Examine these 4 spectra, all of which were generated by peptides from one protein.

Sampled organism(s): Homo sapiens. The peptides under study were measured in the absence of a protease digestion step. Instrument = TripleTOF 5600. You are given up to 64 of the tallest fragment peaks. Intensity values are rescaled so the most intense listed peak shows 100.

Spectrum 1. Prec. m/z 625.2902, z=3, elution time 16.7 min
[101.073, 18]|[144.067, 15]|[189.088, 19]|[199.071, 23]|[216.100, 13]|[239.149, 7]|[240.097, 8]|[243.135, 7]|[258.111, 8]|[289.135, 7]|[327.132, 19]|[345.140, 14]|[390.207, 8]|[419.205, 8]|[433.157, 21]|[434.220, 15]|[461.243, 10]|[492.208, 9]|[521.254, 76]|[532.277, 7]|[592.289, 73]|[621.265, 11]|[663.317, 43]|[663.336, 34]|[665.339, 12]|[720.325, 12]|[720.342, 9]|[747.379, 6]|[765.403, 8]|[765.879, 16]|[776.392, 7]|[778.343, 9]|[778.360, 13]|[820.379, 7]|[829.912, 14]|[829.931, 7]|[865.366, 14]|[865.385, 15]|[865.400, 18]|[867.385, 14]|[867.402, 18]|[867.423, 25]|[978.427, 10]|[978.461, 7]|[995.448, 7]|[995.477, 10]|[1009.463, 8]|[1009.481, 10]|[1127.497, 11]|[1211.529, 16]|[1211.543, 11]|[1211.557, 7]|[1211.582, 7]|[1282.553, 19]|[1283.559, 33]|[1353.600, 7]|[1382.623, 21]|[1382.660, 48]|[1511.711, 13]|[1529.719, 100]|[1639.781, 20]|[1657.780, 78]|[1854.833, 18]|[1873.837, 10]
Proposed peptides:
1. DTQFVRFDSDAASQRM	0.99
What each peak is:
  189.088 a2+
  199.071 b2-H2O+
  216.100 int. SQ
  258.111 int. DAA
  289.135 y2-NH3+
  327.132 b3-H2O+
  345.140 b3+
  419.205 int. RFD
  434.220 y3+
  492.208 b4+
  521.254 y4+
  592.289 y5+
  663.317 y6+
  747.379 b6+
  778.343 y7+
  820.379 y14-H2O++
  865.385 y8+
  1009.481 b8+
  1127.497 y10+
  1211.529 b10+
  1282.553 b11+
  1283.559 y11+
  1353.600 b12+
  1382.660 y12+
  1511.711 y13-H2O+
  1529.719 y13+
  1639.781 y14-H2O+
  1657.780 y14+

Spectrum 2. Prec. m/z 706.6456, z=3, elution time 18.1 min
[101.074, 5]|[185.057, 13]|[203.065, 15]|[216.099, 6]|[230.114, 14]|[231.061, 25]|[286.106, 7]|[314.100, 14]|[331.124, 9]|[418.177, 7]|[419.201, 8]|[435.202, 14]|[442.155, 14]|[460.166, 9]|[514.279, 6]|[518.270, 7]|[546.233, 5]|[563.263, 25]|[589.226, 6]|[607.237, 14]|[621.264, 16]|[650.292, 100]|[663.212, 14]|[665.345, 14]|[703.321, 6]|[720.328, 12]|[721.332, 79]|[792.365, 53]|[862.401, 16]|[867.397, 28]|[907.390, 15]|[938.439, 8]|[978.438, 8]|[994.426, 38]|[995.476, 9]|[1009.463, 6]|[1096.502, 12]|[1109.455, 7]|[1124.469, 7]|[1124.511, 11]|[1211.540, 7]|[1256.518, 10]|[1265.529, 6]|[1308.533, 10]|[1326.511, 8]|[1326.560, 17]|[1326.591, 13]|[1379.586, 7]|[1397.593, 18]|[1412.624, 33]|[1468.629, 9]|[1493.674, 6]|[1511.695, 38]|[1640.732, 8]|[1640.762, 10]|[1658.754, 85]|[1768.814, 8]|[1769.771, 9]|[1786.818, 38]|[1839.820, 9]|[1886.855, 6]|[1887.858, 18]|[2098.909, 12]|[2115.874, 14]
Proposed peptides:
1. DDTQFVRFDSDAASQRME	0.99
What each peak is:
  203.065 a2+
  216.099 int. SQ
  230.114 int. TQ
  231.061 b2+
  314.100 b3-H2O+
  418.177 y3-NH3+
  419.201 int. RFD
  435.202 y3+
  442.155 b4-H2O+
  460.166 b4+
  518.270 int. VRFD
  546.233 y4-NH3+
  563.263 y4+
  589.226 b5-H2O+
  607.237 b5+
  650.292 y5+
  703.321 y6-H2O+
  721.332 y6+
  792.365 y7+
  862.401 b7+
  907.390 y8+
  994.426 y9+
  1009.463 b8+
  1096.502 a9+
  1109.455 y10+
  1124.511 b9+
  1211.540 b10+
  1256.518 y11+
  1308.533 b11-H2O+
  1326.560 b11+
  1379.586 b12-H2O+
  1397.593 b12+
  1412.624 y12+
  1468.629 b13+
  1493.674 y13-H2O+
  1511.695 y13+
  1640.762 y14-H2O+
  1658.754 y14+
  1768.814 y15-H2O+
  1769.771 y15-NH3+
  1786.818 y15+
  1839.820 b16+
  1887.858 y16+

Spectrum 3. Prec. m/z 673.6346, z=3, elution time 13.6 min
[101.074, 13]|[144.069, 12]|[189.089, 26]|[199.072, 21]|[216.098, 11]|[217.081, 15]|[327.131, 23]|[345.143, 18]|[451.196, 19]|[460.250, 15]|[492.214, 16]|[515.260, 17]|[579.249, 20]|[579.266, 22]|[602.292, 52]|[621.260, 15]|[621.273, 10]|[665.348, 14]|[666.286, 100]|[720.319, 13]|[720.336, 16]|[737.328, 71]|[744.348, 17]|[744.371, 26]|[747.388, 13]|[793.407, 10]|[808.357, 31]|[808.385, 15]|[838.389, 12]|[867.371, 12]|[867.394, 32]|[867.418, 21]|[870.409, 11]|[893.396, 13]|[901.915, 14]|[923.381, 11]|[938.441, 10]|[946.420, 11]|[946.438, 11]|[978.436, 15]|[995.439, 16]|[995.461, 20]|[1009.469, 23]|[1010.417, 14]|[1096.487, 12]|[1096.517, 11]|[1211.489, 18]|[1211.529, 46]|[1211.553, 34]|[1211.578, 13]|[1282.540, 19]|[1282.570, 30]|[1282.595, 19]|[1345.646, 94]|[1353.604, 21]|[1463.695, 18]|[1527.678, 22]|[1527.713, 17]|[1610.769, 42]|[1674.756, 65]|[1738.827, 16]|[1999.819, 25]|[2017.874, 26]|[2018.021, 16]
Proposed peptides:
1. DTQFVRFDSDAASQRM(+15.99)E	0.99
What each peak is:
  189.089 a2+
  199.072 b2-H2O+
  216.098 int. SQ
  217.081 b2+
  327.131 b3-H2O+
  345.143 b3+
  451.196 y3+
  492.214 b4+
  515.260 y4-CH4SO+
  579.249 y4+
  602.292 y5-CH4SO+
  666.286 y5+
  737.328 y6+
  747.388 b6+
  808.357 y7+
  893.396 y15-NH3++
  901.915 y15++
  923.381 y8+
  946.420 y9-CH4SO+
  1009.469 b8+
  1010.417 y9+
  1096.517 b9+
  1211.529 b10+
  1282.570 b11+
  1353.604 b12+
  1527.678 y13+
  1674.756 y14+

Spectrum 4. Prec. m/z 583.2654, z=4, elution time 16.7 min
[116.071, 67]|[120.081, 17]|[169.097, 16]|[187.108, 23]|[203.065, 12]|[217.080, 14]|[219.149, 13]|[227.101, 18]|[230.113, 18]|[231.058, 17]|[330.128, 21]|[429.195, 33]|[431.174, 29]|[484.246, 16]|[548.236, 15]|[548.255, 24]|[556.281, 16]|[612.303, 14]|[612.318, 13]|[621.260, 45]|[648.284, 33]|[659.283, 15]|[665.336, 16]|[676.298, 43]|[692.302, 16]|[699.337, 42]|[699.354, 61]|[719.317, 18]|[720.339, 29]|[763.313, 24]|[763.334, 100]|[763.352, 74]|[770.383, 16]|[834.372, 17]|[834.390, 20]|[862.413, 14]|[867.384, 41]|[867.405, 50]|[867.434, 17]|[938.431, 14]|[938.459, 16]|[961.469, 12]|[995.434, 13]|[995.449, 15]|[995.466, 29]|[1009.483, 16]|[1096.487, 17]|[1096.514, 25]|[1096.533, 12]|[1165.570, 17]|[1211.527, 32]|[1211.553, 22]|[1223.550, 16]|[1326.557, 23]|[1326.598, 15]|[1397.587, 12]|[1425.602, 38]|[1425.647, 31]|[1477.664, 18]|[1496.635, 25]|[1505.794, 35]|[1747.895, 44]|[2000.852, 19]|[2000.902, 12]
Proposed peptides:
1. VDDTQFVRFDSDAASQRM(+15.99)EP	0.99
What each peak is:
  116.071 y1+
  120.081 immonium F
  187.108 a2+
  227.101 y2-H2O+
  230.113 int. AAS
  330.128 b3+
  431.174 b4+
  484.246 y4-CH4SO+
  548.255 y4+
  612.303 y5-CH4SO+
  659.283 y5-NH3+
  676.298 y5+
  699.337 y6-CH4SO+
  763.334 y6+
  834.372 y7+
  961.469 b8+
  1223.550 b10+
  1425.602 b12+
  1496.635 b13+
  2000.902 y17+

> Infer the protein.
HLA class I histocompatibility antigen, A alpha chain (HLA-A, P04439).

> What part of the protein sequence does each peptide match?
VDDTQFVRFDSDAASQRMEP (52-71), DDTQFVRFDSDAASQRME (53-70), DTQFVRFDSDAASQRM (54-69), DTQFVRFDSDAASQRME (54-70).

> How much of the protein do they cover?
Out of 365 residues, 20; that is 5%.